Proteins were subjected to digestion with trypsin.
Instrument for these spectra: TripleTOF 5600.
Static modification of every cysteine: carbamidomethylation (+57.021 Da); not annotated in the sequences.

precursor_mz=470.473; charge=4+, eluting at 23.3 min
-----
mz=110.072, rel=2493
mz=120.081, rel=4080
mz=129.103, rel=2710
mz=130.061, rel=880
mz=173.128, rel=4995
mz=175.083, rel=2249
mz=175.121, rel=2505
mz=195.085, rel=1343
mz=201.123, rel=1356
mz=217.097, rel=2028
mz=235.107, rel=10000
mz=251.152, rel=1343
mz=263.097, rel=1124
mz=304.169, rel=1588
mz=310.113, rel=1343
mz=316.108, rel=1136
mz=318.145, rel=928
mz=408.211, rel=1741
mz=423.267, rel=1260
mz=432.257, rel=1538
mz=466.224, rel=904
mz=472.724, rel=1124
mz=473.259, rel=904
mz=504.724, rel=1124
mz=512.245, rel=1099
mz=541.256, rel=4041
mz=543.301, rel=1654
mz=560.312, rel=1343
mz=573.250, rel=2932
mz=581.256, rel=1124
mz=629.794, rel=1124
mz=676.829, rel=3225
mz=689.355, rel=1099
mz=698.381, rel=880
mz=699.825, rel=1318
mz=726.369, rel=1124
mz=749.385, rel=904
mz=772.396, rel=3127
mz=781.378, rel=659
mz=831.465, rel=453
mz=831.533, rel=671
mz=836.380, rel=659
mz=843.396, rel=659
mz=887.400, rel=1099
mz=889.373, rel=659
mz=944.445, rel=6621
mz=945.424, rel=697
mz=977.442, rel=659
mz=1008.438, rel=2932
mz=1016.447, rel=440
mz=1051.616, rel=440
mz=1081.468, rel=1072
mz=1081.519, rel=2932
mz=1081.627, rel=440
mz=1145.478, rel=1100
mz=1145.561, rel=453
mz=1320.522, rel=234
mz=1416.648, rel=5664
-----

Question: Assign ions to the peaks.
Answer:
  175.121 y1 +R
  432.257 y3 +KE
  560.312 y4 +Q
  689.355 y5 +E
  836.380 y6 +M[Oxidation]
  1008.438 y8 +GD
  504.724 y8++
  1145.478 y9 +H
  573.250 y9++
  629.794 y10++ +L
  1416.648 y12 +SA
  263.097 b2 +DF
  772.396 y6-CH4SO
  944.445 y8-CH4SO
  472.724 y8-CH4SO++
  541.256 y9-CH4SO++
  699.825 y12-H2O++
  235.107 a2
  173.128 TV-CO internal
  195.085 HG internal
  201.123 TV internal
  251.152 LH internal
  310.113 HGD internal
  110.072 immonium H
  120.081 immonium F

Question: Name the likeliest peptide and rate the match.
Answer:
* DFTVSALHGDM[Oxidation]EQKER - firm

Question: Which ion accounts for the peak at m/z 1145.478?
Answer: The ion observed at m/z 1145.478 is y9. It represents the last 9 residues (HGDMEQKER), charge 1+.